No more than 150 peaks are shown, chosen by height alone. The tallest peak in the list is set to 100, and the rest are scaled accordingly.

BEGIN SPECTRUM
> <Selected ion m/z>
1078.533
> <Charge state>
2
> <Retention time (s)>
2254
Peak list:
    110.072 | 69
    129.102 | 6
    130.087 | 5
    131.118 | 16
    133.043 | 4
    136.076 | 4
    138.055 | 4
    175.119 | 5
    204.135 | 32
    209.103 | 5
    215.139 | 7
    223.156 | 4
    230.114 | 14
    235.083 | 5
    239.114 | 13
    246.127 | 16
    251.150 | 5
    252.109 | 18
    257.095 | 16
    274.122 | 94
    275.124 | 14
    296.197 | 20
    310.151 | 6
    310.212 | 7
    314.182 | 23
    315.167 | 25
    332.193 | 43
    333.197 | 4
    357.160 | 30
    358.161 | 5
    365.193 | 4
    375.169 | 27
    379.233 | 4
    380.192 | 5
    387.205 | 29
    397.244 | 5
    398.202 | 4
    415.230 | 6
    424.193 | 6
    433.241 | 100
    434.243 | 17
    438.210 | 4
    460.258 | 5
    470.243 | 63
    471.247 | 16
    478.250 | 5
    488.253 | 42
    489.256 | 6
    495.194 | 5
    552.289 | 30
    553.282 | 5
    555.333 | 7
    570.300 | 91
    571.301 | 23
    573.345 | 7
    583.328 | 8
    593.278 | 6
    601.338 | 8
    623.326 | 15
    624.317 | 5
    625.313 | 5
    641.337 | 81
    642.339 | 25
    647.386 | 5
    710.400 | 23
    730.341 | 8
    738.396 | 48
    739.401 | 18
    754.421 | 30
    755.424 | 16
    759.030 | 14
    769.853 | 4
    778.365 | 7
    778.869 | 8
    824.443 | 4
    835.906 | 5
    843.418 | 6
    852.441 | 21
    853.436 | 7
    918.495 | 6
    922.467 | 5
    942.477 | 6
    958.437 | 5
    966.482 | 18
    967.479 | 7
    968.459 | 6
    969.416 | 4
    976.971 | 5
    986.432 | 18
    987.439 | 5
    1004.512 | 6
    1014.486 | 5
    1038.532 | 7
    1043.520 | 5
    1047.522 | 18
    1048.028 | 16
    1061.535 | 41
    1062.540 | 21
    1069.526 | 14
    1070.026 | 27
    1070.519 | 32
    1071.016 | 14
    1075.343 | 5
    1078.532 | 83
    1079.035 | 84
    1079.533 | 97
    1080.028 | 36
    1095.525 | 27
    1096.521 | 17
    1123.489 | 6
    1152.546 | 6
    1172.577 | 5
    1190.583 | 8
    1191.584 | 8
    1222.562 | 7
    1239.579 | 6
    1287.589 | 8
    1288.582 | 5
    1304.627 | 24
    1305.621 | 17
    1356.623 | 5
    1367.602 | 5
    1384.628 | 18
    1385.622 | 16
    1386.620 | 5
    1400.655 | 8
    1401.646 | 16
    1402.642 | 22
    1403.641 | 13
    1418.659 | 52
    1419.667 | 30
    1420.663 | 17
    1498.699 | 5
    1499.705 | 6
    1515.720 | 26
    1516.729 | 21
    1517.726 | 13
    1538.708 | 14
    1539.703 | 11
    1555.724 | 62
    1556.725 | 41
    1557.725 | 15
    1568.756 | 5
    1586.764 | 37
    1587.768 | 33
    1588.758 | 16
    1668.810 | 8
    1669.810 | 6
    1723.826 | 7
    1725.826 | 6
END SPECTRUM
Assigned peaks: 433.24 -> y4, 1079.53 -> precursor^2 13C2, 274.12 -> b2, 570.30 -> y5, 1079.04 -> precursor^2 13C, 1078.53 -> precursor^2, 641.34 -> y6, 110.07 -> imm. H, 470.24 -> b4-H2O, 1555.72 -> y14, 1418.66 -> y13, 738.40 -> b6, 332.19 -> y3, 488.25 -> b4, 1556.73 -> y14 13C, 1061.54 -> y10, 1586.76 -> b14, 1080.03 -> precursor^2 13C3, 1587.77 -> b14 13C, 1070.52 -> precursor-NH3^2 13C, 204.14 -> y2, 754.42 -> y7, 357.16 -> internal C[Carbamidomethyl]LT-H2O, 1419.67 -> y13 13C, 552.29 -> y5-H2O, 387.21 -> b3, 1070.03 -> precursor-NH3^2, 375.17 -> internal C[Carbamidomethyl]LT, 1095.53 -> b9, 1515.72 -> b13, 642.34 -> y6 13C, 315.17 -> y3-NH3, 1304.63 -> y12, 571.30 -> y5 13C, 710.40 -> a6, 314.18 -> y3-H2O, 1402.64 -> b12, 1516.73 -> b13 13C, 852.44 -> b7, 1062.54 -> y10 13C, 252.11 -> internal HN, 1384.63 -> b12-H2O, 739.40 -> b6 13C, 966.48 -> b8, 1305.62 -> y12 13C, 1096.52 -> b9 13C, 434.24 -> y4 13C, 1420.66 -> y13 13C2, 1385.62 -> b12-H2O 13C, 755.42 -> y7 13C, 1588.76 -> b14 13C2, 471.25 -> b4-H2O 13C, 1401.65 -> y13-NH3, 246.13 -> a2, 623.33 -> y6-H2O, 1557.73 -> y14 13C2, 275.12 -> b2 13C, 230.11 -> internal TQ, 1071.02 -> precursor-NH3^2 13C2, 1538.71 -> y14-NH3, 1069.53 -> precursor-H2O^2, 239.11 -> internal HT, 1403.64 -> b12 13C, 1517.73 -> b13 13C2, 1539.70 -> y14-NH3 13C, 1191.58 -> y11 13C, 601.34 -> b5, 1190.58 -> y11, 778.87 -> y14^2 13C, 583.33 -> b5-H2O, 1400.66 -> y13-H2O, 1287.59 -> y12-NH3, 1668.81 -> y15, 573.35 -> a5, 1222.56 -> b11-NH3, 967.48 -> b8 13C, 215.14 -> internal LT, 778.37 -> y14^2, 1723.83 -> b15, 415.23 -> y4-H2O, 1239.58 -> b11, 1669.81 -> y15 13C, 489.26 -> b4 13C, 1152.55 -> b10, 424.19 -> internal HTQG, 968.46 -> b17-NH3^2, 1004.51 -> y9, 310.15 -> internal AHT, 129.10 -> y1-H2O, 1499.71 -> b13-NH3 13C, 624.32 -> y6-NH3, 358.16 -> internal C[Carbamidomethyl]LT-H2O 13C, 1043.52 -> y10-H2O, 1288.58 -> y12-NH3 13C, 1568.76 -> b14-H2O, 460.26 -> a4, 495.19 -> internal HNNE, 1498.70 -> b13-NH3, 251.15 -> internal LH, 130.09 -> y1-NH3, 976.97 -> b17^2, 1386.62 -> b12-H2O 13C2, 209.10 -> internal AH, 1172.58 -> y11-H2O, 223.16 -> internal LH-CO, 824.44 -> a7, 769.85 -> y14-NH3^2, 365.19 -> internal LHN, 438.21 -> internal AHTQ, 333.20 -> y3 13C, 133.04 -> imm. C(cam), 136.08 -> imm. Y
Proposed peptide: LC[Carbamidomethyl]LTLHNNEGSYLAHTQGK (0.99)
PTMs: carbamidomethylation on C2 | Elemental formula: C92H146N28O30S | Theoretical neutral mass: 2155.0480 Da | Measured neutral mass: 2155.051 Da

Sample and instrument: The sample: material: SDS-PAGE gel band of immunoprecipitate; treatment: immunoprecipitation with monoclonal antibody; extract: antibody pull-down, in-gel digest. Proteolysis was carried out with trypsin. Method used for fragmentation: HCD.